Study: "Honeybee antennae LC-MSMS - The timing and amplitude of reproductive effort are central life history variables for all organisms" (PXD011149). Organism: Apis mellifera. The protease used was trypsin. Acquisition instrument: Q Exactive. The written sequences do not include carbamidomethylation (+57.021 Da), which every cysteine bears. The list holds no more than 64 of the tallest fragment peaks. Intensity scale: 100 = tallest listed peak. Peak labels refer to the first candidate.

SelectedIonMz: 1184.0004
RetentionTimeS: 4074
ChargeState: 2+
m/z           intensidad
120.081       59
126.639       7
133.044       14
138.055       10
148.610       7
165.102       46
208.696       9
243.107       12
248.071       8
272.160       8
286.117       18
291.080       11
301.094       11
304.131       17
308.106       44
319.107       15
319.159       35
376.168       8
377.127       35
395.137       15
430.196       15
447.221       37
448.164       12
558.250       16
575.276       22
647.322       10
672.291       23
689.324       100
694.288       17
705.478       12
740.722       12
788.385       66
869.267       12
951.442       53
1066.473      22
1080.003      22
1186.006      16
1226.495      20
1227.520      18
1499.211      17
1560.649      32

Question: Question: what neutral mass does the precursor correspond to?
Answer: 2365.986 Da = 2 × (m/z − 1.00728).

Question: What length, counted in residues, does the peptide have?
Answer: Length: 20 residues.

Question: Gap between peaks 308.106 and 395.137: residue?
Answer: The peaks are 87.031 apart, matching serine (S) with residue mass 87.032.

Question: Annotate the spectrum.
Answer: {"319.159": "y_3", "447.221": "y_4", "575.276": "y_5", "689.324": "y_6", "788.385": "y_7", "951.442": "y_8", "1066.473": "y_9", "1226.495": "y_10", "1560.649": "y_13", "308.106": "b_2", "395.137": "b_3", "694.288": "b_6", "430.196": "y_4-17", "558.250": "y_5-17", "672.291": "y_6-17", "377.127": "b_3-18", "448.164": "b_4-18", "243.107": "internal NQ", "248.071": "internal CS", "272.160": "internal SAL", "301.094": "internal CSA-18", "319.107": "internal CSA", "120.081": "immonium F", "133.044": "immonium C(cam)"}

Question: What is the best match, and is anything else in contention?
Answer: FCSALDLGNYCDYVNQQGDK
Conf.: high, 99%
Other possibilities: -

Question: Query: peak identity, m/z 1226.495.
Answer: That's y_10 at m/z 1226.495, in other words the last 10 residues (CDYVNQQGDK), charge 1+.